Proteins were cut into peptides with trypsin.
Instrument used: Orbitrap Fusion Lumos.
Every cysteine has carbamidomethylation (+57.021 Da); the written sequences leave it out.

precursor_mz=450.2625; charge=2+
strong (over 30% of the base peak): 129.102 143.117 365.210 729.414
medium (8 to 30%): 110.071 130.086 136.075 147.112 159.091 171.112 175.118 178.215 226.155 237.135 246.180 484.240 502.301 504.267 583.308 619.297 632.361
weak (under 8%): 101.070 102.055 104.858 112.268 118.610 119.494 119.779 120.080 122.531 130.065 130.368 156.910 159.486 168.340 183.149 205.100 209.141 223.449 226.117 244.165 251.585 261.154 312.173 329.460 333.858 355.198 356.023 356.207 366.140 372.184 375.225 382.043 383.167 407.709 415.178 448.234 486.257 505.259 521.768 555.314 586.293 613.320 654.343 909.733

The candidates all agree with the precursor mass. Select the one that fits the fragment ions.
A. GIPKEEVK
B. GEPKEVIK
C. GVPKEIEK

GIPKEEVK, labeled A.

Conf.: 0.99
Ion assignments:
* 102.055 = imm. E
* 129.102 = y1-H2O
* 130.086 = y1-NH3
* 143.117 = a2
* 147.112 = y1
* 171.112 = b2
* 226.155 = int. PK
* 246.180 = y2
* 355.198 = int. PKE
* 356.207 = y6-H2O++
* 365.210 = y6++
* 375.225 = y3
* 484.240 = int. PKEE
* 486.257 = y4-H2O
* 504.267 = y4
* 583.308 = int. PKEEV
* 632.361 = y5
* 654.343 = b6
* 729.414 = y6